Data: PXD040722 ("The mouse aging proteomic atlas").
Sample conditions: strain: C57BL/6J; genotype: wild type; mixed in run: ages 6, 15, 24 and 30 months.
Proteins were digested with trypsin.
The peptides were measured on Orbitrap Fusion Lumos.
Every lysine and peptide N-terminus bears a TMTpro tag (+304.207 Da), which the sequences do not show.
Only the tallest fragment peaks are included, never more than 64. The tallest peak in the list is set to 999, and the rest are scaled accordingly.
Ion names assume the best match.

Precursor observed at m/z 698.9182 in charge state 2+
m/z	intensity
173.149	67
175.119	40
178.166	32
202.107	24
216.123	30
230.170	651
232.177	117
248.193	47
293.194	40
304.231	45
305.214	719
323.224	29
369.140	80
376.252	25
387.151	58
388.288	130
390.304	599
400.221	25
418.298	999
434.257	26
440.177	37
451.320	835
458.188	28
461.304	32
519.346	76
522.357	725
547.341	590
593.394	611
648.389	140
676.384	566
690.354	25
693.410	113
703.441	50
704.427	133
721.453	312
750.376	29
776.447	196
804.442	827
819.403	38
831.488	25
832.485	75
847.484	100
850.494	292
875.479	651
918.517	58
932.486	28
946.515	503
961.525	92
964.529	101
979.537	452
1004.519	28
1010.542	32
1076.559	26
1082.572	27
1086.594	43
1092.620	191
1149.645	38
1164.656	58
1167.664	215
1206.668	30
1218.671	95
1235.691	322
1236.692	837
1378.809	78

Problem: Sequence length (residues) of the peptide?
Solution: Length: 7 residues.

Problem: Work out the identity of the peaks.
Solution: 451.320 is y1, 522.357 is y2, 593.394 is y3, 721.453 is y4, 850.494 is y5, 979.537 is y6, 418.298 is b1, 547.341 is b2, 676.384 is b3, 804.442 is b4, 875.479 is b5, 946.515 is b6, 703.441 is y4-H2O, 704.427 is y4-NH3, 832.485 is y5-H2O, 961.525 is y6-H2O, 390.304 is a1, 519.346 is a2, 648.389 is a3, 776.447 is a4, 847.484 is a5, 918.517 is a6, 369.140 is int(EEQ-H2O), 387.151 is int(EEQ), 458.188 is int(EEQA), 305.214 is whole tag

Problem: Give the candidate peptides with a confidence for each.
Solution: IEEQAAK
Certainty: 99%

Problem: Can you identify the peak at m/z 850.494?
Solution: Assignment for m/z 850.494: y5, i.e. the last 5 residues (EQAAK), charge 1+.

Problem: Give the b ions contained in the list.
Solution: b1, b2, b3, b4, b5 and b6.

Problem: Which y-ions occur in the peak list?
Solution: y1, y2, y3, y4, y5 and y6.